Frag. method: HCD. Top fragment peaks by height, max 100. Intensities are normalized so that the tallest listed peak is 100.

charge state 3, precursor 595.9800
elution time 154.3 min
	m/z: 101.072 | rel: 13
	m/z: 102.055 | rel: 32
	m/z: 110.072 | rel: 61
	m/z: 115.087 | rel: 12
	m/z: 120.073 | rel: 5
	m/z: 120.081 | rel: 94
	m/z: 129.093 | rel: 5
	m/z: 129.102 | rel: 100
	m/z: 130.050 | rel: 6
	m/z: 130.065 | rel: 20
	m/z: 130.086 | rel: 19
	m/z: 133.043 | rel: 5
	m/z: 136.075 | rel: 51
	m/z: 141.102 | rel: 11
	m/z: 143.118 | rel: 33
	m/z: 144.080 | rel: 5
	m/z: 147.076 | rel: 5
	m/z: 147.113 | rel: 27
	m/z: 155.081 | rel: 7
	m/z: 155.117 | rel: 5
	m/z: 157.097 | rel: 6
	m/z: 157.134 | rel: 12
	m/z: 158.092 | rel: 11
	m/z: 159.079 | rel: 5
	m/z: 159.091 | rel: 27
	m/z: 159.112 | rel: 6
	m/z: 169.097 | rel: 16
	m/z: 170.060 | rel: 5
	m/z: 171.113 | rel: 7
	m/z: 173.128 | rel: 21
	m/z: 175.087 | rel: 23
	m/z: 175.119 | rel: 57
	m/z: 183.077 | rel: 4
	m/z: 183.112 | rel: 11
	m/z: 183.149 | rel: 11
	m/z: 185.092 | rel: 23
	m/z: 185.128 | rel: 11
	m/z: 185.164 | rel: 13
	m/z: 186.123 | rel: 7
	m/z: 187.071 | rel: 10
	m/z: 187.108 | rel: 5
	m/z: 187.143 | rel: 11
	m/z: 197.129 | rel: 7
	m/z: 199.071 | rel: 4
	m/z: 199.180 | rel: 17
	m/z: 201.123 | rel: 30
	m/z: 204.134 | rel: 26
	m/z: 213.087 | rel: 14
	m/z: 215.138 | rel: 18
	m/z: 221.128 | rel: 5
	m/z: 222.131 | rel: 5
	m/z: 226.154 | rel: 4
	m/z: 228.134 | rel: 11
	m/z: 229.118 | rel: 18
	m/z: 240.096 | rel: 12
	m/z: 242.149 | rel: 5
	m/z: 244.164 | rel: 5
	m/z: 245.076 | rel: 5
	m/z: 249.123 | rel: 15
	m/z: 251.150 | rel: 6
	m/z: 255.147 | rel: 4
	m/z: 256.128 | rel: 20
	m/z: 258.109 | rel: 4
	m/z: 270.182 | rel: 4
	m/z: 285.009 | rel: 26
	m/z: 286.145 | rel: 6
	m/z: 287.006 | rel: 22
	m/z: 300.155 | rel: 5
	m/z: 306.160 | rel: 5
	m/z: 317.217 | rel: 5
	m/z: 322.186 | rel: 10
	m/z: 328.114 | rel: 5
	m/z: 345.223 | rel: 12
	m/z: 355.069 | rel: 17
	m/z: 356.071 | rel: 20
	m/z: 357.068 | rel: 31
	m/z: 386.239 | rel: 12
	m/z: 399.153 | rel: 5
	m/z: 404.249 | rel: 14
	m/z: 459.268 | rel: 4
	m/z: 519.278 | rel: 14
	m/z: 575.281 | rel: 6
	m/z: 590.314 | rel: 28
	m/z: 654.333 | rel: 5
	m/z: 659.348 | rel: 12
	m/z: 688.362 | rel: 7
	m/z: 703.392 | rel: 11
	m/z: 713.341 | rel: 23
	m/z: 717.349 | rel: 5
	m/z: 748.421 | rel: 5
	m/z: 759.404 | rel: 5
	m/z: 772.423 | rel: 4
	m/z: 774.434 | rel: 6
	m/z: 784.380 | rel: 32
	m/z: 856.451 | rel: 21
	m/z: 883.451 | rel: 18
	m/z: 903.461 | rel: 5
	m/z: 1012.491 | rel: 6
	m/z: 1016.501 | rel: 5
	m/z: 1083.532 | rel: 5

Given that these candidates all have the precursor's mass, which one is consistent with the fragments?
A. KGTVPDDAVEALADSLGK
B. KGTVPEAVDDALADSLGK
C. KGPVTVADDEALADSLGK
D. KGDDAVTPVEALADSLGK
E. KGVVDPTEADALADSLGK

Final answer: A, KGTVPDDAVEALADSLGK.

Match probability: 99%
Matched peaks:
m/z 129.102: y1-H2O+
m/z 102.055: imm(E)
m/z 784.380: b8+
m/z 590.314: y6+
m/z 147.113: y1+
m/z 204.134: y2+
m/z 713.341: b7+
m/z 130.086: y1-NH3+
m/z 883.451: b9+
m/z 169.097: b2-NH3+
m/z 519.278: y5+
m/z 404.249: y4+
m/z 386.239: b4+
m/z 703.392: y7+
m/z 186.123: b2+
m/z 159.112: y3++
m/z 774.434: y8+
m/z 1012.491: b10+
m/z 1083.532: b11+
m/z 242.149: b5++
m/z 187.108: y2-NH3+
m/z 317.217: y3+